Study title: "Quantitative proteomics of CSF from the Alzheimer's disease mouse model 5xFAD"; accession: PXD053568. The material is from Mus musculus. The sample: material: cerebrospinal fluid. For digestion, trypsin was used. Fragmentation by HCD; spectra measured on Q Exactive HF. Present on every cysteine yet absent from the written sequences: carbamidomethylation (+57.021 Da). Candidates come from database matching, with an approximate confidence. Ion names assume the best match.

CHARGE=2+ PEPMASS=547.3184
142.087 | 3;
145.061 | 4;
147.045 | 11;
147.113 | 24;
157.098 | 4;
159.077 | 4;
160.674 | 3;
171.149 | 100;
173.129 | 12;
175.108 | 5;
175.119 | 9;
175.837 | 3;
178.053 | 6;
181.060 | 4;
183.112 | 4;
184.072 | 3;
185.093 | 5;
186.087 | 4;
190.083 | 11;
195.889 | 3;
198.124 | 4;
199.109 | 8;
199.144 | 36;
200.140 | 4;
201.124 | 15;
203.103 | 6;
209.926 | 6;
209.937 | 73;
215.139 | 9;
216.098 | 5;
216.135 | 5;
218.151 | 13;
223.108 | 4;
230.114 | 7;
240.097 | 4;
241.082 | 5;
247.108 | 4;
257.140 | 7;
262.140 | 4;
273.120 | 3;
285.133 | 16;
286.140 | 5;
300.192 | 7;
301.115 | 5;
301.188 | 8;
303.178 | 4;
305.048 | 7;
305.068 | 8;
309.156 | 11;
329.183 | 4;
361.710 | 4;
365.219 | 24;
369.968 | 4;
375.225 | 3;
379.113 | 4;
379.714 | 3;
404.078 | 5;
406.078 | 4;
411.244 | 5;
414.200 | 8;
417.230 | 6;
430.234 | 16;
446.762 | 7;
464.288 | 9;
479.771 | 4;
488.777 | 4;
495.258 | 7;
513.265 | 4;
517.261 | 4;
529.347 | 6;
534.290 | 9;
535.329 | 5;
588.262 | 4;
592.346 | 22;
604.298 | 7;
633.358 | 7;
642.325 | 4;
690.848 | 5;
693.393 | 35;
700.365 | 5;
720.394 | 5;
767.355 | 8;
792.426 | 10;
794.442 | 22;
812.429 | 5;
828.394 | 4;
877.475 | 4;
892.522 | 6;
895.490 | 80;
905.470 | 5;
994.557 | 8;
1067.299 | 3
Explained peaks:
y1 +K	147.113
y2 +A	218.151
y3 +F	365.219
y4 +V	464.288
y5 +A	535.329
y6 +G	592.346
y7 +T	693.393
y8 +T	794.442
y9 +T	895.490
y10 +V	994.557
b2 +VV	199.144
b3 +T	300.192
y2-H2O	200.140
y2-NH3	201.124
y9-H2O	877.475
y10-H2O++	488.777
a2	171.149
int. TG	159.077
int. TT-CO	175.108
int. TT-H2O	185.093
int. TT	203.103
int. TGA	230.114
int. TGAV	329.183
Possible peptides:
  VVTTTGAVFAK (very strong, 99%)
Mods: none | Calculated mass: 1092.6179 Da | Protein: Receptor-type tyrosine-protein phosphatase F (Ptprf, F6Y3V0) | Organism: Mus musculus | Neutral mass: 1092.622 Da | Residues whose order the peaks leave open: none